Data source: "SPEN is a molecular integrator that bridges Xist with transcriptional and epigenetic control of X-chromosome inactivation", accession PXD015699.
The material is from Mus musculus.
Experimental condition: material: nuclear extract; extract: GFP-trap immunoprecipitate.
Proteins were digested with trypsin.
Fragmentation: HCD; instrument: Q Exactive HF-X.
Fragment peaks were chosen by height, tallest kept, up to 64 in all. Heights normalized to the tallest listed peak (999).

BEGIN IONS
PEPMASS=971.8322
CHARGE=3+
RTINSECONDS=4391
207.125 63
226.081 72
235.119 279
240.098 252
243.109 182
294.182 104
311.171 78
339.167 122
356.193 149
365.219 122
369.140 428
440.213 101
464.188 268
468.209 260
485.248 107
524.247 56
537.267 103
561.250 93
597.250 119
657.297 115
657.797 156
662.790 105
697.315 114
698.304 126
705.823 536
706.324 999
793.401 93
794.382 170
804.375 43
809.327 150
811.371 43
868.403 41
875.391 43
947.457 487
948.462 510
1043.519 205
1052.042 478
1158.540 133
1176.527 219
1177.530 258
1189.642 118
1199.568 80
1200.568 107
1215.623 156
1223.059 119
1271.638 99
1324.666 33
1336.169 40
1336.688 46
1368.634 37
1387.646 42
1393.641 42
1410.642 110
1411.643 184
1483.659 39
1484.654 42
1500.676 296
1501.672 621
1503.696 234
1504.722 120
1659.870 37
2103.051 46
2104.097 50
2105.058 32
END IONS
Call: QNLQGGNVPTMNGVSQVLQNVLHHSNK
Posterior probability: 90%
Modified residues: none | Molecular formula: C122H201N41O40S | Precursor mass error: +2.5 ppm | Bond coverage: 6 of 26 | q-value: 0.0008 | Taxon: Mus musculus | Precursor neutral mass: 2912.475 Da | Stretches of unproven order: Q1-N2, G5-V8, P9-V17, L18-H23, H24-K27
Peak labels: 1052.042 (y19++), 1043.519 (y19-NH3++), 243.109 (b2+), 794.382 (b8-NH3+), 1215.623 (y23++), 356.193 (b3+), 339.167 (b3-NH3+), 1189.642 (y10+), 485.248 (y4+), 793.401 (b8-H2O+), 226.081 (b2-NH3+), 524.247 (b5-NH3+), 2103.051 (y19+), 1393.641 (b14-NH3+)